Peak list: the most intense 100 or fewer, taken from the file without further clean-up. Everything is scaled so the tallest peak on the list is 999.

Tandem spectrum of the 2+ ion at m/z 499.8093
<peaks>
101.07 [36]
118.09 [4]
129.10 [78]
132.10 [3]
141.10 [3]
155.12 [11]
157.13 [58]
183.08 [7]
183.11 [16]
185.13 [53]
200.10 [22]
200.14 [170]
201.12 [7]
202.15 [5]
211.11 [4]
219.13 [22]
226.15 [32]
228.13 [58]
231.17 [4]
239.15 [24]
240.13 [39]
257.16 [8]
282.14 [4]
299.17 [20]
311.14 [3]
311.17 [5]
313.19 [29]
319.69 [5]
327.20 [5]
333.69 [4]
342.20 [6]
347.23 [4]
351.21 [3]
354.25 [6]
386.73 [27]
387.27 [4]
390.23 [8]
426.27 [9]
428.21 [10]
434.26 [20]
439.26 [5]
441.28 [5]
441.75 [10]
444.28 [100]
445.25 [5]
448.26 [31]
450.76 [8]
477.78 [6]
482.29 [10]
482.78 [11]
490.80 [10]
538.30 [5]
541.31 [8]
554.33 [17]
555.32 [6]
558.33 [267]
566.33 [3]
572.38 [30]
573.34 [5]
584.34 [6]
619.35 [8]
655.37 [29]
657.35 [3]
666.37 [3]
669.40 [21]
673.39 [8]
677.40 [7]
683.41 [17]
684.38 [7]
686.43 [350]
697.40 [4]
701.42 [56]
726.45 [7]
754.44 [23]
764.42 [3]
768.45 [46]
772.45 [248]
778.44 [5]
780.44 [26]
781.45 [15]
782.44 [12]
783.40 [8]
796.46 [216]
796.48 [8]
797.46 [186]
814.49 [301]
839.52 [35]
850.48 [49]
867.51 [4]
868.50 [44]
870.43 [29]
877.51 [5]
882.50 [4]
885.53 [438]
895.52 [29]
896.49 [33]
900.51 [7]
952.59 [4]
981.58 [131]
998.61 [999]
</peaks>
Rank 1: LAQKNGRVL, 0.99
Elemental formula: C43H79N15O12
Theoretical neutral mass: 997.6033 Da
Backbone bonds with an ion: 7 of 8
Matched peaks: 998.61 [p]; 885.53 [y8]; 686.43 [y6]; 814.49 [y7]; 558.33 [y5]; 157.13 [a2]; 185.13 [b2]; 850.48 [b8-NH3]; 768.45 [b7]; 868.50 [y8-NH3]; 101.07 [immonium Q]; 839.52 [a8]; 313.19 [b3]; 669.40 [y6-NH3]; 434.26 [b8²⁺]; 490.80 [p-H2O²⁺]; 541.31 [y5-NH3]; 538.30 [b5-NH3]; 441.28 [b4]; 387.27 [y3]; 231.17 [y2]; 867.51 [b8]; 132.10 [y1]

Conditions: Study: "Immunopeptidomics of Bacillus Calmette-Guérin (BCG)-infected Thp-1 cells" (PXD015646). Conditions of this sample: organism: Homo sapiens infected with Mycobacterium bovis BCG; strain: THP-1; material: macrophage-like cells (PMA-differentiated); treatment: infection with BCG-GFP; extract: HLA class I-bound peptides (W6/32 immunoprecipitation); fraction: pooled odd HPLC fractions. The peptides under study were measured in the absence of a protease digestion step. Analysis was carried out on Orbitrap Fusion Lumos.